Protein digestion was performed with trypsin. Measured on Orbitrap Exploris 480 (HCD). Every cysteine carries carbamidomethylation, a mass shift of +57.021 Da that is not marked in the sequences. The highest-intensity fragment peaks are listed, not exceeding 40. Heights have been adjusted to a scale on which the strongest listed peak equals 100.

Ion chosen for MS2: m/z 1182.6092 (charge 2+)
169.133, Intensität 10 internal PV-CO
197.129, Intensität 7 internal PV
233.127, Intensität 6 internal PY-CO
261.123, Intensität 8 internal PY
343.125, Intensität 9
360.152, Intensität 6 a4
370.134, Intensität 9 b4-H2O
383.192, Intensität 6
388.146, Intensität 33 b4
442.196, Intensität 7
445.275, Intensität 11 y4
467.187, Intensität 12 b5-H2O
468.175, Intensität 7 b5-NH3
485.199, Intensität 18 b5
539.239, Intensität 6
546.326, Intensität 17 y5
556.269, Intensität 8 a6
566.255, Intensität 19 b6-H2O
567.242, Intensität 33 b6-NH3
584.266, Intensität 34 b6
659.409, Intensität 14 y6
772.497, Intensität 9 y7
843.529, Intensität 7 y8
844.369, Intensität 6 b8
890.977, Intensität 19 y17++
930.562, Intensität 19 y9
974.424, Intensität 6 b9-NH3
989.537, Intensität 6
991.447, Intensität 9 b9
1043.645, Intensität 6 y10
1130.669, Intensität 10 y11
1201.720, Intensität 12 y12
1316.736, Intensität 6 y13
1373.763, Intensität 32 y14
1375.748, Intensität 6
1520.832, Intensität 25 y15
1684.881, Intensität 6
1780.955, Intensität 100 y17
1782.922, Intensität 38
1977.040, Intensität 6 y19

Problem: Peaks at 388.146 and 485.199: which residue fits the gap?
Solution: The separation is 97.053, consistent with proline (P) at residue mass 97.053.

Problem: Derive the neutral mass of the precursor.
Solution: 2363.204 Da, obtained as 2 × (m/z − 1.00728).

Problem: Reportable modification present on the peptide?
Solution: None to report.

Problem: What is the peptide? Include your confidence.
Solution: ADNSPVPYFGDASISALLTGLQK (99%)

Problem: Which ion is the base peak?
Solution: m/z: 1780.955 | Ion: y17 | Description: the last 17 residues (PYFGDASISALLTGLQK), charge 1+

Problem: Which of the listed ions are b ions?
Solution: b4, b5, b6, b8 and b9.